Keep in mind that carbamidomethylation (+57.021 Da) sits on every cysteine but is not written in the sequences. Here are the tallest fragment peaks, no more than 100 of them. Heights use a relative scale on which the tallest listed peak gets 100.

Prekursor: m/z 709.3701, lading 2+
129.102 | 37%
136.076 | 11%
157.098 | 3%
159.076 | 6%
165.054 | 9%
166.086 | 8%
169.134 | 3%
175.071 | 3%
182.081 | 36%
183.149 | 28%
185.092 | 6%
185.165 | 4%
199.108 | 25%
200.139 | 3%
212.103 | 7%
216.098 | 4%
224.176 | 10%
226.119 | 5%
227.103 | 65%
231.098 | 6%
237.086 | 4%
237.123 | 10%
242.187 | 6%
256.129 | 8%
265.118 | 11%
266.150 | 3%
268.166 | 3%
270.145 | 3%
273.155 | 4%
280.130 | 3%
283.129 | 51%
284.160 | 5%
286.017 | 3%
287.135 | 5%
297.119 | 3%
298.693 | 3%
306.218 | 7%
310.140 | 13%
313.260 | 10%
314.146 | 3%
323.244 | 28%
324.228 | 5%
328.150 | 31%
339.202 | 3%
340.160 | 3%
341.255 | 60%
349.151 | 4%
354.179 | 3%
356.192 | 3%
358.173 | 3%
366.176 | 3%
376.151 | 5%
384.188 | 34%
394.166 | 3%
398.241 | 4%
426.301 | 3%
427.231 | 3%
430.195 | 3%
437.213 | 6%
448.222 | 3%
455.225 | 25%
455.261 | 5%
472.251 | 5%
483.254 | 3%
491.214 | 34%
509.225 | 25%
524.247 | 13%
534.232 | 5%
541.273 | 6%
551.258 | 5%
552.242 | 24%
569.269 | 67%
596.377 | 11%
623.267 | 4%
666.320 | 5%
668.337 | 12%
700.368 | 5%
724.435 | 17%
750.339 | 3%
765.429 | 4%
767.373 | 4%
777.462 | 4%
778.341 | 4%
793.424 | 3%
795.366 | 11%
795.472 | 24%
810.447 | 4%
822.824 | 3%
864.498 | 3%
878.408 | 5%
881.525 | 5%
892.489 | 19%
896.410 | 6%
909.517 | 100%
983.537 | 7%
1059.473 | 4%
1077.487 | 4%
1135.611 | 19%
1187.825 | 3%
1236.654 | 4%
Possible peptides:
  KLVPSAQANPETY: secure, 99%
Modifications: none
Theoretical neutral mass: 1416.7249 Da
Error: +0.5 ppm
From protein: Moesin/ezrin/radixin homolog 1 (frm-1, G5EEG8)
Location: 172-184
Observed mass: 1416.726 Da
Peptide ends: one end was not made by the enzyme
Residues whose order the peaks leave open: K1-L2, P4-A6, P10-E11
Fragment ions: 909.52 [b9], 569.27 [int. PSAQAN], 227.10 [int. PE], 341.26 [b3], 283.13 [y2], 182.08 [y1], 384.19 [int. PSAQ], 491.21 [y4-H2O], 328.15 [int. PET], 323.24 [b3-H2O], 455.23 [int. PSAQA], 199.11 [int. PE-CO], 509.23 [y4], 795.47 [b8], 1135.61 [b11], 892.49 [b9-NH3], 724.44 [b7], 310.14 [int. PET-H2O], 596.38 [b6], 136.08 [immonium Y], 265.12 [y2-H2O], 313.26 [a3], 224.18 [b2-H2O], 256.13 [int. PSA], 212.10 [int. NP], 159.08 [int. SA], 242.19 [b2], 231.10 [int. ET], 185.09 [int. PS], 455.26 [b9²⁺], 287.14 [int. SAQ], 324.23 [b3-NH3], 700.37 [p-H2O²⁺], 881.53 [a9], 284.16 [int. VPS], 398.24 [b8²⁺], 1059.47 [y10-H2O], 1236.65 [b12], 1077.49 [y10], 777.46 [b8-H2O], 623.27 [y5], 157.10 [int. PS-CO], 358.17 [int. SAQA], 298.69 [b6²⁺], 266.15 [int. VPS-H2O], 314.15 [int. QAN]

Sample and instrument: Derived from Caenorhabditis elegans. Proteolytic enzyme: chymotrypsin.